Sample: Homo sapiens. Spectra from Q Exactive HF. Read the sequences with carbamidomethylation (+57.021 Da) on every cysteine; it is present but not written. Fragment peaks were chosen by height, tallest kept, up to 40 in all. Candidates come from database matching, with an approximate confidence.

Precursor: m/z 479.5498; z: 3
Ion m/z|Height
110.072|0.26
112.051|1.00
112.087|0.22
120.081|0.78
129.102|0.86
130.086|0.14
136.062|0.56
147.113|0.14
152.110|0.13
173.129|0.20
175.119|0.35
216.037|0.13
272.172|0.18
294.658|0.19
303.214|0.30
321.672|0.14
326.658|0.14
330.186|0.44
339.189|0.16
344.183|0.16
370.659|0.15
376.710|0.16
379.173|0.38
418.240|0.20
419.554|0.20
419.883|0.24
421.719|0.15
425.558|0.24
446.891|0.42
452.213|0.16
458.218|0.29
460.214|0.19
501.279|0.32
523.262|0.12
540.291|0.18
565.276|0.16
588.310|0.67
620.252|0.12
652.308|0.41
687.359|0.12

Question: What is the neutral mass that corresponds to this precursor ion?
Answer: Subtract 1.00728 from the m/z and multiply the result by 3: 1435.628 Da.

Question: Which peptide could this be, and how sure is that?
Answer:
1. KRS(ph)EGFSM(ox)DRK (very strong, 98%)

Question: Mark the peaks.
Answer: 112.087 immonium R-17, 120.081 immonium F, 129.102 y1-18, 130.086 y1-17, 147.113 y1, 152.110 y2(2+), 294.658 y5-64(2+), 303.214 y2, 326.658 y5(2+), 344.183 b6-98(2+), 418.240 y3, 446.891 precursor-98(3+), 458.218 precursor-64(3+), 501.279 y4-64, 540.291 b5-98, 565.276 y4, 588.310 y5-64, 620.252 b5-18, 652.308 y5, 687.359 b6-98

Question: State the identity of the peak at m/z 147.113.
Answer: m/z 147.113 is identified as y1, representing the last residue (K), charge 1+.

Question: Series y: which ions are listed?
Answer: y1, y2, y3, y4 and y5.

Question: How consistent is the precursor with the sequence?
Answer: The mass error is -0.2 ppm, as the calculated m/z is 479.5499.